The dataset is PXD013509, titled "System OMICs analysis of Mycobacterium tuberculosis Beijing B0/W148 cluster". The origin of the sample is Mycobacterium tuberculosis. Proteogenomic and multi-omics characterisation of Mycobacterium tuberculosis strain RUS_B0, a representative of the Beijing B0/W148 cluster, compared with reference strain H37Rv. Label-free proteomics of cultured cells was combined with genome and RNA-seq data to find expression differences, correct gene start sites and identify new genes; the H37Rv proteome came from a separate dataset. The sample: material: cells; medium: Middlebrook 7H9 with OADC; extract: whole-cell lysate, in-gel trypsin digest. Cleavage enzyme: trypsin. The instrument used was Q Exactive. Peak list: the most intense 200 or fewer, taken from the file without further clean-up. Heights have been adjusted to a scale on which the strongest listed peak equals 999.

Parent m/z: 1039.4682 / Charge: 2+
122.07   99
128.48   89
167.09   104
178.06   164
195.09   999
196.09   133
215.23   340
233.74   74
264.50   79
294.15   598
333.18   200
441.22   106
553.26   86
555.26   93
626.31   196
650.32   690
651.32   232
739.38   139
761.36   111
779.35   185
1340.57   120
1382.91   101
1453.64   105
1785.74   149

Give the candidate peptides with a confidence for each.
GHVFNALGDC[+57.0215]LDEPGYGEK
Probability: 0.99
Other possibilities: none close

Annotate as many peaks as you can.
167.09 a2; 195.09 b2; 196.09 b2 13C; 294.15 b3; 333.18 y3; 441.22 b4; 553.26 y5; 555.26 b5; 626.31 b6; 650.32 y6; 739.38 b7; 761.36 y7-18; 779.35 y7; 1785.74 b17-17